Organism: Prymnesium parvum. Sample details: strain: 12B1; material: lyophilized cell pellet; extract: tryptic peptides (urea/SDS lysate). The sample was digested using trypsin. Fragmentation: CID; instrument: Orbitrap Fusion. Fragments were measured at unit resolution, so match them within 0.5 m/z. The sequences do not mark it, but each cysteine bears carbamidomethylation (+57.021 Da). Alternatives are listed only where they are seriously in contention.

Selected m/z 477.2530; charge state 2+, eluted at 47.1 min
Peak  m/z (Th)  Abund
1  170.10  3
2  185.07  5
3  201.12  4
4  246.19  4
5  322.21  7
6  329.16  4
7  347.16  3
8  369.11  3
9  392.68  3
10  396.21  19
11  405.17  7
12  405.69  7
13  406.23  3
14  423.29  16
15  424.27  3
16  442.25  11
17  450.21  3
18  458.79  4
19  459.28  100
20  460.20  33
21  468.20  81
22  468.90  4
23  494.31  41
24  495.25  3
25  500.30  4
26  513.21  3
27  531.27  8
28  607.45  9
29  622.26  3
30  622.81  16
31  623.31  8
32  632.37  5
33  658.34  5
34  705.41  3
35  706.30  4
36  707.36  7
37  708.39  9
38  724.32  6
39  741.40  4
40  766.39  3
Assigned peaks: 322.21 is y2 +FR | 423.29 is y3 +T | 494.31 is y4 +A | 607.45 is y5 +L | 708.39 is y6 +T | 246.19 is b3 +GST | 347.16 is b4 +T | 531.27 is b6 +LA | 632.37 is b7 +T | 396.21 is y7-H2O^2 | 329.16 is b4-H2O | 442.25 is b5-H2O | 513.21 is b6-H2O | 468.20 is precursor-H2O^2 | 424.27 is y3 M+1 | 495.25 is y4 M+1
Assignment: GSTTLATFR
Conf.: very strong, 99%
Other possibilities: none
Modified residues: none; Share of listed intensity explained: 48%; Bond coverage: 5 of 8; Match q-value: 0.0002; Residues whose order the peaks leave open: G1-T3, F8-R9